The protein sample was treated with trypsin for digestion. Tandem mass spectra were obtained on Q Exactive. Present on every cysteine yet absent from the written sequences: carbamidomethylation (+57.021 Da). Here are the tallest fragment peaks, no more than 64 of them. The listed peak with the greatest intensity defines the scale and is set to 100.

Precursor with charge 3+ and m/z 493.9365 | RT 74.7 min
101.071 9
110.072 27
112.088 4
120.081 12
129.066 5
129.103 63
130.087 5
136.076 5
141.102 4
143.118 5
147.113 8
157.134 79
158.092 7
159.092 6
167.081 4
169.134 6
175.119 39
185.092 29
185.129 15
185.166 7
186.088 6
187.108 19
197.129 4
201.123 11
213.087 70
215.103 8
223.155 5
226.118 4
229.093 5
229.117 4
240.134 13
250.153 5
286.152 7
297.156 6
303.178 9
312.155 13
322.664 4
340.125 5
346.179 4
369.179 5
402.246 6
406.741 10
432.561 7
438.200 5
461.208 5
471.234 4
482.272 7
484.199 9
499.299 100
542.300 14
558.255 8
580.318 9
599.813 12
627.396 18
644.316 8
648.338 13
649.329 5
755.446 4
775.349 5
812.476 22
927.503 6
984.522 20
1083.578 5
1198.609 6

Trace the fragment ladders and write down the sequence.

At charge 3+, a precursor m/z of 493.9365 gives a neutral mass of 1478.788 Da.

y series | from C-terminus | start H2O + H+ (19.018):
y1 175.119: +156.101 = R
y2 303.178: +128.059 = Q
y3 402.246: +99.068 = V
y4 499.299: +97.053 = P
y5 627.396: +128.097 = K
y6 755.446: +128.050 = Q
y7 812.476: +57.030 = G
y8 927.503: +115.027 = D
y9 984.522: +57.019 = G
y11 1198.609: +214.087 = maybe D + V; order not shown
MH+ minus the last y ion: 281.19 = an unassigned stretch

That gives [281.19 Da][214.087 Da]GDGQKPVQR; these steps do not settle the rest.

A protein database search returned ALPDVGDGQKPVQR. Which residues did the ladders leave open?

281.19: ALP, 281.174 by calculation
214.087: DV, 214.095 by calculation
Whole peptide: calculated 1478.784 Da, measured 1478.788.

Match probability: 0.99
Peak assignments: 101.071: imm(Q); 112.088: imm(R-NH3); 157.134: a2; 158.092: y1-NH3; 169.134: int. PV-CO; 175.119: y1; 185.092: int. PD-CO; 185.129: b2; 186.088: int. GQ; 187.108: int. DV-CO; 197.129: int. PV; 213.087: int. PD; 215.103: int. DV; 250.153: y4++; 286.152: y2-NH3; 303.178: y2; 312.155: int. PDV; 369.179: int. PDVG; 402.246: y3; 406.741: y7++; 432.561: y12+++; 482.272: y4-NH3; 499.299: y4; 542.300: y10++; 599.813: y11++; 627.396: y5; 648.338: y12++; 755.446: y6; 812.476: y7; 927.503: y8; 984.522: y9; 1198.609: y11